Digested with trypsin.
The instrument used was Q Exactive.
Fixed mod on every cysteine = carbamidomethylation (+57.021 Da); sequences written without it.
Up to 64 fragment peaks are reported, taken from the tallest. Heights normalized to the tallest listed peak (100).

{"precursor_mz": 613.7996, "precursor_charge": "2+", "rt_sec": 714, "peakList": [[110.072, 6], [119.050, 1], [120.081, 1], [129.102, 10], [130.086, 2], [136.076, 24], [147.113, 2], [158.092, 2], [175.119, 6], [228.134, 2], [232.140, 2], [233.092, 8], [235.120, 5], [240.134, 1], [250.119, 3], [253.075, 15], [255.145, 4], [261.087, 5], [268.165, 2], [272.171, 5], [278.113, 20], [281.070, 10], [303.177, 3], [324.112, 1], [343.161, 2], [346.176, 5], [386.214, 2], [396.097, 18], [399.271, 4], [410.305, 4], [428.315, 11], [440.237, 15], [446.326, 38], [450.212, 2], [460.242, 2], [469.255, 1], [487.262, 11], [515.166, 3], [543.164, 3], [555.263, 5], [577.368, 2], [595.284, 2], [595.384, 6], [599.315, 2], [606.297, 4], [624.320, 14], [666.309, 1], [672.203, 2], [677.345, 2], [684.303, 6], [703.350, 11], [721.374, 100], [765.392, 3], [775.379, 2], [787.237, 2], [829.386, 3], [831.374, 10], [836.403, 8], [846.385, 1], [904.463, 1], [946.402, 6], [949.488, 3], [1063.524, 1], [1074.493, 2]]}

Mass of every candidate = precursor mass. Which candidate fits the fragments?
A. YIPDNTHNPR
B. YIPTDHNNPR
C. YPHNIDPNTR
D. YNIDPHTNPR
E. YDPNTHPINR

Answer: D

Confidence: 99%
What each peak is: 110.072 [immonium H] | 136.076 [immonium Y] | 158.092 [y_1-17] | 175.119 [y_1] | 228.134 [int NI] | 235.120 [int PH] | 250.119 [a_2] | 255.145 [y_2-17] | 261.087 [b_2-17] | 272.171 [y_2] | 278.113 [b_2] | 343.161 [int NID] | 386.214 [y_3] | 450.212 [int PHTN] | 469.255 [y_4-18] | 487.262 [y_4] | 624.320 [y_5] | 721.374 [y_6] | 836.403 [y_7] | 949.488 [y_8] | 1063.524 [y_9]